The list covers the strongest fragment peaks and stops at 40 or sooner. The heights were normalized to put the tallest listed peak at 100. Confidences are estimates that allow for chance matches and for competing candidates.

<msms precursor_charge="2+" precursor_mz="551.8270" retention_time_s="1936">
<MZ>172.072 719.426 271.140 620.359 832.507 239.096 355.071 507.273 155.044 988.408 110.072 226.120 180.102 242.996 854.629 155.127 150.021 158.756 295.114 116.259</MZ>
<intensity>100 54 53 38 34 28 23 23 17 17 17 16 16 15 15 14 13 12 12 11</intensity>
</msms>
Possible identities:
#1 GNVLVLSQHK[Label:13C(6)15N(2)] (99%)
Modified residues: a heavy SILAC label on K10
Chemical formula: C42[13C]6H83N13[15N]2O14
Calculated monoisotopic mass: 1101.6386 Da
Explained intensity: 66%
From protein: Pumilio homolog 1 (PUM1, Q14671)
Location: 1067-1076
Measured neutral mass: 1101.639 Da
Order not shown by the fragments: G1-N2, S7-H9
Fragment matches:
110.072 immonium H
155.044 b2-NH3
155.127 y1
172.072 b2
271.140 b3
507.273 y4
620.359 y5
719.426 y6
832.507 y7

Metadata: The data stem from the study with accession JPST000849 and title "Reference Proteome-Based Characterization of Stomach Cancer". Taxon: Homo sapiens. Experimental condition: strain: MKN-45; material: cells; health: stomach cancer; fraction: fraction 7. The digestion used trypsin. Setup: Q Exactive, HCD.